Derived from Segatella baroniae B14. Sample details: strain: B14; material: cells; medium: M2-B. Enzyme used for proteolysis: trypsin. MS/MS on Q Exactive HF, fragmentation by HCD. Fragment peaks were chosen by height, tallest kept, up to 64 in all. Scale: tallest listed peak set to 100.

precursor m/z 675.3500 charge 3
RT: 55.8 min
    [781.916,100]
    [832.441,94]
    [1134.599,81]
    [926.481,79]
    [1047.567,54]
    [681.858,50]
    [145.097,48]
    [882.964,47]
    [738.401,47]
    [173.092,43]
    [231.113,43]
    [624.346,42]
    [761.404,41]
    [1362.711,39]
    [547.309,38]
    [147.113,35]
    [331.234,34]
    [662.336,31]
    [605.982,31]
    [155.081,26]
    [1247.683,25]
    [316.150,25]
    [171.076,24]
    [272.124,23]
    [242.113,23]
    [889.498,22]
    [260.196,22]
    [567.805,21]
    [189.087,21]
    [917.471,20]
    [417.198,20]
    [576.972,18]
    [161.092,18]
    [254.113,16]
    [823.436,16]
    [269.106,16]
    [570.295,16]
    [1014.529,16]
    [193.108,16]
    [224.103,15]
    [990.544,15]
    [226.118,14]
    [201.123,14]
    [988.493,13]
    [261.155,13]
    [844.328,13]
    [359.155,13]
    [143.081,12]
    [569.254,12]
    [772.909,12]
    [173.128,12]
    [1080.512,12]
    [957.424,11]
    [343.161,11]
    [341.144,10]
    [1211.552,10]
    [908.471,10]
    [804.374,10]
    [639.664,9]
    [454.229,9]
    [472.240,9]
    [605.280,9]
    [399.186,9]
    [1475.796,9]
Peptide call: ATSTTSLDLSGTKVDTDALK, 0.99
Mods: none
Calculated mass: 2023.0321 Da
Precursor mass error: -1.9 ppm
Matched intensity: 75%
Neutral mass: 2023.028 Da
Residues the ladder does not order: A1-T2, T16-D17
Fragment assignments:
147.113 y1
260.196 y2
331.234 y3
547.309 y5
761.404 y7
889.498 y8
990.544 y9
1047.567 y10
1134.599 y11
567.805 y11^2
1247.683 y12
624.346 y12^2
1475.796 y14
738.401 y14^2
781.916 y15^2
832.441 y16^2
882.964 y17^2
926.481 y18^2
173.092 b2
662.336 b7
1362.711 b14
681.858 b14^2
772.909 y15-H2O^2
823.436 y16-H2O^2
917.471 y18-H2O^2
155.081 b2-H2O
242.113 b3-H2O
343.161 b4-H2O
145.097 a2
161.092 internal TS-CO
171.076 internal TS-H2O
173.128 internal SL-CO
189.087 internal TS
201.123 internal SL
316.150 internal SLD
417.198 internal TSLD